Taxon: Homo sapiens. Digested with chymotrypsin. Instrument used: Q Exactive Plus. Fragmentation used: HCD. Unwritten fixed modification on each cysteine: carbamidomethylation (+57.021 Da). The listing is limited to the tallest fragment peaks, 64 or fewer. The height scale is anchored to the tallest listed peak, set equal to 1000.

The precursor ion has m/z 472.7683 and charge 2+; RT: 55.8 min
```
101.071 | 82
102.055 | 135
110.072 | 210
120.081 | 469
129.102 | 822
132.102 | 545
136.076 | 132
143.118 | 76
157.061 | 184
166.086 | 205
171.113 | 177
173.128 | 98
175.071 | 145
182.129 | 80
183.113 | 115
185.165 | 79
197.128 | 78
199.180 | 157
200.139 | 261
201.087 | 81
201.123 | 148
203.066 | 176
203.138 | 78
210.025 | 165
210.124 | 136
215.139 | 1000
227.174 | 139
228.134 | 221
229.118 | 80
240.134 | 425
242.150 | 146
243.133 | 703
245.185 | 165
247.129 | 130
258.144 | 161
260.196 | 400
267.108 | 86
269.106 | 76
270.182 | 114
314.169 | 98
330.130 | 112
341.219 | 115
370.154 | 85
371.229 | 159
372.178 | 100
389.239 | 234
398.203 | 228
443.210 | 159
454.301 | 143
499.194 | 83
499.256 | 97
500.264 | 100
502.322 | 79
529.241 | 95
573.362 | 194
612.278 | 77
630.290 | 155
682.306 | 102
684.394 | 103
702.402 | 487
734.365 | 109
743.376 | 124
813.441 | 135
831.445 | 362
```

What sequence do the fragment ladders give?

For the precursor at m/z 472.7683 in charge state 2+, the neutral mass is 943.522 Da.

y series, C-terminal residue first, counted from water plus a proton (19.018):
y1 132.102: +113.084 = L/I
y2 260.196: +128.094 = K
y3 389.239: +129.043 = E
y4 502.322: +113.083 = L/I
y5 573.362: +71.040 = A
y6 702.402: +129.040 = E
y7 831.445: +129.043 = E
Spacing between the final y ion and MH+: 113.08 = L/I

b series, N-terminal end first, starting from the mass of a proton (1.007):
b2 243.133: +242.126 = a gap that could be E + L/I, or K + N
b3 372.178: +129.045 = E
b4 443.210: +71.032 = A
b? 813.441: +370.231 = an unresolved gap
What remains between the final b ion and the whole peptide (MH+, less water)? 113.08 = L/I

Peptide match IEEAIEKL; calc. mass 943.523 Da. Note that the steps do not separate L from I.

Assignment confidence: firm, 99%
Peak assignments:
102.055: imm E
132.102: y_1
215.139: a_2
243.133: b_2
260.196: y_2
314.169: int. EAI
330.130: int. EEA
371.229: y_3-H2O
372.178: b_3
389.239: y_3
443.210: b_4
502.322: y_4
573.362: y_5
684.394: y_6-H2O
702.402: y_6
813.441: b_7
831.445: y_7